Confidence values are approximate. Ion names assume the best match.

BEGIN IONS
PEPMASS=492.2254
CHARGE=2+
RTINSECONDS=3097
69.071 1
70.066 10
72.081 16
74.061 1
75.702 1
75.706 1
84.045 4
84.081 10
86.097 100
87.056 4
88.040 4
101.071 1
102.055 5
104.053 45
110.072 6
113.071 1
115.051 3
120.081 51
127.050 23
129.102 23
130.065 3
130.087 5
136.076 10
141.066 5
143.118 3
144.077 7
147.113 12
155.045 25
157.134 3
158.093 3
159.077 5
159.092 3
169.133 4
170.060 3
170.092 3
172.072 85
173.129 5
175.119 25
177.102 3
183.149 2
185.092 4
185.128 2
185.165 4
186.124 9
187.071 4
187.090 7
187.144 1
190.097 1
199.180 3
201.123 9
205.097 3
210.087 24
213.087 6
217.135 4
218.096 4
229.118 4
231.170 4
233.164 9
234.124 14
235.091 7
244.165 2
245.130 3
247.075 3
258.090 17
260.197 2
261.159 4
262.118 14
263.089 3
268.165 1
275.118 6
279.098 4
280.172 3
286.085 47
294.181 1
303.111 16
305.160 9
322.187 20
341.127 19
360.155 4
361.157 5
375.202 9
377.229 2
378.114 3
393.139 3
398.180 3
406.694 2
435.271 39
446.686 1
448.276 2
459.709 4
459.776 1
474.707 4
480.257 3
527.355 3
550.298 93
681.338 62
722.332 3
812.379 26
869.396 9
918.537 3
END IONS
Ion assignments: {"immonium L/I": 86.097, "y_4": 550.298, "b_2": 172.072, "y_5": 681.338, "immonium F": 120.081, "b_3-NH3": 286.085, "immonium M": 104.053, "y_3": 435.271, "y_6": 812.379, "y_1": 175.119, "b_2-NH3": 155.045, "y_2": 322.187, "b_3": 303.111, "y_2-NH3": 305.160, "int. LF-CO": 233.164, "int. DL-CO": 201.123, "a_2": 144.077, "int. MM-CO": 235.091, "a_3": 275.118, "immonium N": 87.056, "int. DL": 229.118, "immonium D": 88.040, "int. LF": 261.159, "int. MMD": 378.114, "int. MM": 263.089, "y_1-NH3": 158.093, "int. MD": 247.075, "y_6-NH3++": 398.180, "y_6++": 406.694}
Top candidate: GNMMDLFR
Assignment confidence: 0.99
Formula: C41H66N12O12S2 | Theoretical neutral mass: 982.4365 Da | Bond coverage: 6 of 7 | From protein: Major facilitator superfamily (MFS) profile domain-containing protein (PSYICH_LOCUS14411, A0A9P0DD51) | Taxon: Psylliodes chrysocephalus | Observed mass: 982.436 Da | Order not fixed by the main ion series: G1-N2

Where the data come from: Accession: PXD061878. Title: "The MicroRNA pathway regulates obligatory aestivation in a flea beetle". The material is from Psylliodes chrysocephalus. Sample conditions: material: whole body, adult females (pool of 4). Protein digestion was performed with trypsin. How were the spectra acquired? On Q Exactive, using HCD.